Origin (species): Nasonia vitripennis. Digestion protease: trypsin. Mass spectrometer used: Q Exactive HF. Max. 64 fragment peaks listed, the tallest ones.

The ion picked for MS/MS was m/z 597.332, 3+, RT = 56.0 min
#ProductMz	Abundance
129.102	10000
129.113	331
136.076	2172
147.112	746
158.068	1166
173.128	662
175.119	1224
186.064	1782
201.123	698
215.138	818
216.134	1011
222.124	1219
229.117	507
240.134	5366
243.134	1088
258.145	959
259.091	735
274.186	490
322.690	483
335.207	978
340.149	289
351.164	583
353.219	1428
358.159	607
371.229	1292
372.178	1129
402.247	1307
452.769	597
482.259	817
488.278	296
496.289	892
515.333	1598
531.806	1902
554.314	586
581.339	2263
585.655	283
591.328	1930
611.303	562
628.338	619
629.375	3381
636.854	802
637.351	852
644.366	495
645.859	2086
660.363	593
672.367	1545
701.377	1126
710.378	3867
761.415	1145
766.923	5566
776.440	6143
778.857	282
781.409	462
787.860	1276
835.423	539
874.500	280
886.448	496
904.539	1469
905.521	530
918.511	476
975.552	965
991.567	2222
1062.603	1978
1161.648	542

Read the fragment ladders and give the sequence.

The precursor is at m/z 597.332, its charge is 3+, and its neutral mass is 1788.974 Da.

y series read C-terminus first; origin at water plus a proton (19.018):
y1 175.119: +156.101 = R
y2 274.186: +99.067 = V
y3 402.247: +128.061 = Q
y4 515.333: +113.086 = L/I
y5 629.375: +114.042 = N
y6 776.440: +147.065 = F
y7 904.539: +128.099 = K
y8 991.567: +87.028 = S
y9 1062.603: +71.036 = A
Remainder from the last y ion to MH+: 727.38 = unidentified residues

The b series is read from the N-terminus and starts from a proton (1.007):
b2 258.145: +257.138 = maybe E + K, or R + T; order not shown
b3 371.229: +113.084 = L/I
b ion 886.448: +515.219 = unidentified residues

Between the cleavages of b 371.229 and y 1062.603, by the precursor mass: 357.16 = unidentified residues

Partial sequence: [257.138]L[357.16]ASKFNLQVR. Leu and Ile weigh the same, so both are written L.

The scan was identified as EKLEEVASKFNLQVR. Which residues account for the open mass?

The gap of 257.138 is EK, calculated 257.138.
The gap of 357.16 is EEV, calculated 357.154.
The peptide's calculated mass is 1788.973 Da.

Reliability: very strong
What each peak is: 175.119 is y1, 274.186 is y2, 402.247 is y3, 515.333 is y4, 629.375 is y5, 776.440 is y6, 904.539 is y7, 452.769 is y7++, 991.567 is y8, 496.289 is y8++, 1062.603 is y9, 531.806 is y9++, 581.339 is y10++, 645.859 is y11++, 710.378 is y12++, 766.923 is y13++, 554.314 is y14+++, 258.145 is b2, 371.229 is b3, 886.448 is b8, 636.854 is y11-H2O++, 637.351 is y11-NH3++, 701.377 is y12-H2O++, 240.134 is b2-H2O, 353.219 is b3-H2O, 482.259 is b4-H2O, 611.303 is b5-H2O, 781.409 is b7-H2O, 591.328 is parent-H2O+++, 201.123 is internal EV-CO, 215.138 is internal LE-CO, 216.134 is internal SK, 229.117 is internal EV, 243.134 is internal LE, 259.091 is internal EE, 340.149 is internal EEV-H2O, 358.159 is internal EEV, 372.178 is internal LEE, 129.113 is immonium R